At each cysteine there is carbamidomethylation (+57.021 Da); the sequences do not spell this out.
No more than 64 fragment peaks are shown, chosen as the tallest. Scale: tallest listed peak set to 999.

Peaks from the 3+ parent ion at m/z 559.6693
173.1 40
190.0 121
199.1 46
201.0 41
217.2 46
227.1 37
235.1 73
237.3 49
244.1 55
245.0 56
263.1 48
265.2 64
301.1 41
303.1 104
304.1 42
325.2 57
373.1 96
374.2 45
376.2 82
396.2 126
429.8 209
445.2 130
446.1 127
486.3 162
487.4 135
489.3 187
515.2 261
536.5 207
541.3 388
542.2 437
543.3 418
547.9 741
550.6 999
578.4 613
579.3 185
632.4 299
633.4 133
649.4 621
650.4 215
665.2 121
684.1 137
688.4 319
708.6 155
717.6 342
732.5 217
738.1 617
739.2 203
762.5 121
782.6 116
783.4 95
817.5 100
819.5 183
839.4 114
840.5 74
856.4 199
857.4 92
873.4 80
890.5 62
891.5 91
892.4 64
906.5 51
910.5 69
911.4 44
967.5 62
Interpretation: LGK[Label:2H(4)]PGLGGSSGLAGAWLK[Label:2H(4)], probability 99%
Formula: C76H117[2H]8N21O21 | Precursor error: -0.0 ppm | Explained intensity: 40% | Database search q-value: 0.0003 | Taxon: Homo sapiens
Assignments: 303.1 [b3] | 325.2 [y6^2] | 429.8 [b10^2] | 515.2 [b12^2] | 541.3 [b13-18^2] | 550.6 [b13^2] | 578.4 [y5] | 579.3 [y5 isotope] | 632.4 [y6-17] | 633.4 [y6-17 isotope] | 649.4 [y6] | 650.4 [y6 isotope] | 762.5 [y7] | 782.6 [y17^2] | 819.5 [y8] | 906.5 [y9]

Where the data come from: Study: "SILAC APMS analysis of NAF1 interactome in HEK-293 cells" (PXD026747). Species sampled: Homo sapiens. The sample: strain: Flp-In T-REx 293; material: cells; time: 3 h induction. Proteolysis: trypsin. The experiment used LTQ Orbitrap Elite as its mass spectrometer. The fragment scans are low resolution (about ±0.5 m/z).